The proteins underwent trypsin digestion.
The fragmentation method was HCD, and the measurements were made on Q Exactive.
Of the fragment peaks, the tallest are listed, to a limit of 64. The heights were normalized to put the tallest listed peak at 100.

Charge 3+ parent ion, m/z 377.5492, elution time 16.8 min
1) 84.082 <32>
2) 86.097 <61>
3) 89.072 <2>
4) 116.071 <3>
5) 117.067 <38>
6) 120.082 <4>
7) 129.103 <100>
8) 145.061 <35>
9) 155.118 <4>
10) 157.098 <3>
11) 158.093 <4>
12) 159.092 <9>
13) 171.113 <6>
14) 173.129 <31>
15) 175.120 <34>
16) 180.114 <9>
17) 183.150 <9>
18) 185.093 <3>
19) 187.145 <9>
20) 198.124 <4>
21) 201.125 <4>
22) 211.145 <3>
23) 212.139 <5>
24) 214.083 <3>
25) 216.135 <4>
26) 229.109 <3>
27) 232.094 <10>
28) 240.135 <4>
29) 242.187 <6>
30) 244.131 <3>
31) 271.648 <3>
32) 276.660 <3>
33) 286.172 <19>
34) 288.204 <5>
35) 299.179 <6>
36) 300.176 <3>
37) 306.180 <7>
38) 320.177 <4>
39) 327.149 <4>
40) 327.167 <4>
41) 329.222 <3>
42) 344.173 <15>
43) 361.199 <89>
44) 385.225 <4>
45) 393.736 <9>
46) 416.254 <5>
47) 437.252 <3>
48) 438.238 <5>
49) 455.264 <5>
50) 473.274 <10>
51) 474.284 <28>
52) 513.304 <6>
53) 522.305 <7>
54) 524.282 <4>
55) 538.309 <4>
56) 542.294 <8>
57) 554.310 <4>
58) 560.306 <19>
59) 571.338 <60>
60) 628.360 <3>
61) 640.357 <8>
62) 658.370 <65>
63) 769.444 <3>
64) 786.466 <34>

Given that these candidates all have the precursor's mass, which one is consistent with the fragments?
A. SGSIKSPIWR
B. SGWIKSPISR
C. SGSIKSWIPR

A, sequence SGSIKSPIWR.

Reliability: 0.99
Annotated peaks: 361.199 is y2; 658.370 is y5; 86.097 is imm. L/I; 571.338 is y4; 117.067 is a2; 145.061 is b2; 786.466 is y6; 175.120 is y1; 84.082 is imm. K-NH3; 173.129 is int SI-CO; 474.284 is y3; 286.172 is y4++; 560.306 is b6; 344.173 is y2-NH3; 473.274 is b5; 232.094 is b3; 393.736 is y6++; 183.150 is int PI-CO; 159.092 is imm. W; 542.294 is b6-H2O; 640.357 is y5-H2O; 522.305 is y9++; 242.187 is int IK; 513.304 is y9-H2O++; 455.264 is b5-H2O; 416.254 is int SIKS; 320.177 is b7-H2O++; 158.093 is y1-NH3; 327.167 is b4-H2O; 554.310 is y4-NH3; 385.225 is y6-NH3++; 198.124 is int KS-H2O; 216.135 is int KS; 201.125 is int SI; 271.648 is b6-H2O++; 769.444 is y6-NH3; 211.145 is int PI; 157.098 is int SP-CO; 214.083 is b3-H2O; 329.222 is int SIK; 185.093 is int SP